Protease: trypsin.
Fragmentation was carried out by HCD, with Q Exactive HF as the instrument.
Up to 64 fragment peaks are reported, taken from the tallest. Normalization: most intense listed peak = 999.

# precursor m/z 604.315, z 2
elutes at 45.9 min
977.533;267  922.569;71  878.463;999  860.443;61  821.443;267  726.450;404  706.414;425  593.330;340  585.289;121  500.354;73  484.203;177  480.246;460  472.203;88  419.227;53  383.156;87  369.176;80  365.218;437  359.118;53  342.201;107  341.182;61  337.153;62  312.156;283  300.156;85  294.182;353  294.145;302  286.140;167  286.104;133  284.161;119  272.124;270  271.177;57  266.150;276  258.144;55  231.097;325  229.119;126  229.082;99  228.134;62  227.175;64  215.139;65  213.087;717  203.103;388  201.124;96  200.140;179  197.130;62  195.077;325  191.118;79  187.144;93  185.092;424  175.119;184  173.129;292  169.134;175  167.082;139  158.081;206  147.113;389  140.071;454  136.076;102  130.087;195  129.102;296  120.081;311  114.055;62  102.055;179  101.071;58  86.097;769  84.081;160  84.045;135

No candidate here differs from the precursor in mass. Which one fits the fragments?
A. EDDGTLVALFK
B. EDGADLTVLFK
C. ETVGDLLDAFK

Select C (ETVGDLLDAFK). Tally of matched b and y ions: 2 for A, 2 for B and 10 for C.

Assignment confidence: 99%
What each peak is: y1 = 147.113, y2 = 294.182, y3 = 365.218, y4 = 480.246, y5 = 593.330, y6 = 706.414, y7 = 821.443, y8 = 878.463, y9 = 977.533, b2 = 231.097, y1-H2O = 129.102, y1-NH3 = 130.087, b2-H2O = 213.087, b3-H2O = 312.156, b4-H2O = 369.176, b5-H2O = 484.203, a1 = 102.055, a2 = 203.103, int. TV-CO = 173.129, int. TV = 201.124, int. LL = 227.175, int. DL = 229.119, int. TVG = 258.144, int. VGD = 272.124, int. GDL = 286.140, int. LDA = 300.156, int. DLL = 342.201, imm. E-H2O = 84.045, imm. K-NH3 = 84.081, imm. L/I = 86.097, imm. F = 120.081